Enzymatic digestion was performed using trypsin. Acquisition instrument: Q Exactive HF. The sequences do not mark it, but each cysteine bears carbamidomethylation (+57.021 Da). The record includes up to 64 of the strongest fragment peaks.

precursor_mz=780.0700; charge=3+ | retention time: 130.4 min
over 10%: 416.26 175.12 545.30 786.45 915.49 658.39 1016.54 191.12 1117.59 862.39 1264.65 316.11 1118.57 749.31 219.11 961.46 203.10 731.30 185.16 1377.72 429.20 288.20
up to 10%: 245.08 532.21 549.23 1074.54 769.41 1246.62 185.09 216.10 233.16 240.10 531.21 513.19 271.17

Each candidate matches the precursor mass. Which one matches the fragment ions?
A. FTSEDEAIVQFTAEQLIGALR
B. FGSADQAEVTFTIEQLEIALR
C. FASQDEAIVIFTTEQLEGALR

Option C, FASQDEAIVIFTTEQLEGALR. The counts of b and y ions that match are 3 for A, 2 for B and 17 for C.

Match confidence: 99%
Interpreted peaks:
y4+: 416.26
y1+: 175.12
y5+: 545.30
y7+: 786.45
y8+: 915.49
y6+: 658.39
y9+: 1016.54
a2+: 191.12
y10+: 1117.59
b8+: 862.39
y11+: 1264.65
internal-DEA: 316.11
b7+: 749.31
b2+: 219.11
b9+: 961.46
internal-TT: 203.10
b7-H2O+: 731.30
y12+: 1377.72
internal-DEAI: 429.20
y2+: 288.20
internal-DE: 245.08
b5-NH3+: 532.21
b5+: 549.23
b10+: 1074.54
y7-NH3+: 769.41
y11-H2O+: 1246.62
internal-TT-H2O: 185.09
internal-SQ: 216.10
y2-NH3+: 271.17